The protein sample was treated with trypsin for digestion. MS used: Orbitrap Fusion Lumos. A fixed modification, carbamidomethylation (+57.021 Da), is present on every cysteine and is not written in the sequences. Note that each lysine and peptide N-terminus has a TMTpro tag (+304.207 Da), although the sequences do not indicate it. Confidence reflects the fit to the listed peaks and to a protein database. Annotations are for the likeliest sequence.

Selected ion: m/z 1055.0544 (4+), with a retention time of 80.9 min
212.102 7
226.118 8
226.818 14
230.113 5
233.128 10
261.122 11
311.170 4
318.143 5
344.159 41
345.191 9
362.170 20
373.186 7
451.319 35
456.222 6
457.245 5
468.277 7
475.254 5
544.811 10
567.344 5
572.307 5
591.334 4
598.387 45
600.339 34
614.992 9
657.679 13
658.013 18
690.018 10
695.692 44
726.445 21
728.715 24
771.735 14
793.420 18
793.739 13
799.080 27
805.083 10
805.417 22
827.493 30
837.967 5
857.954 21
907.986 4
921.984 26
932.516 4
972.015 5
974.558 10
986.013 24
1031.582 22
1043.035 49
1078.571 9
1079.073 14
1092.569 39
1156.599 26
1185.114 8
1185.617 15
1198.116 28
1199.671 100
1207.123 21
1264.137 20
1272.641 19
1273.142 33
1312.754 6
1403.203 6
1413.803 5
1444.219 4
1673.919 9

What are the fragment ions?
* 451.32 = y1
* 598.39 = y2
* 726.45 = y3
* 827.49 = y4
* 974.56 = y5
* 1031.58 = y6
* 1199.67 = y8
* 600.34 = y8^2+
* 1312.75 = y9
* 1413.80 = y10
* 1673.92 = y12
* 468.28 = b1
* 567.34 = b2
* 932.52 = b5
* 544.81 = b6^2+
* 857.95 = b12^2+
* 572.31 = b12^3+
* 921.98 = b13^2+
* 614.99 = b13^3+
* 986.01 = b14^2+
* 657.68 = b14^3+
* 1043.04 = b15^2+
* 695.69 = b15^3+
* 1092.57 = b16^2+
* 728.72 = b16^3+
* 1156.60 = b17^2+
* 1207.12 = b18^2+
* 805.08 = b18^3+
* 1272.64 = b19^2+
* 591.33 = y8-H2O^2+
* 1198.12 = b18-H2O^2+
* 1264.14 = b19-NH3^2+
* 1444.22 = b22-H2O^2+
* 212.10 = int QT-H2O
* 226.12 = int PAG
* 230.11 = int QT
* 233.13 = int PY-CO
* 261.12 = int PY
* 344.16 = int PYT-H2O
* 362.17 = int PYT
* 373.19 = int PAGF
* 475.25 = int PYTL
* 658.01 = b14^3+ isotope
* 805.42 = b18^3+ isotope
* 1273.14 = b19^2+ isotope

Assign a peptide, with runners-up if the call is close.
{"YVEVHRPLSAEEQQNVQTMPYTLPAGFTQFK": 0.99}

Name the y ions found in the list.
y1, y2, y3, y4, y5, y6, y8, y9, y10 and y12.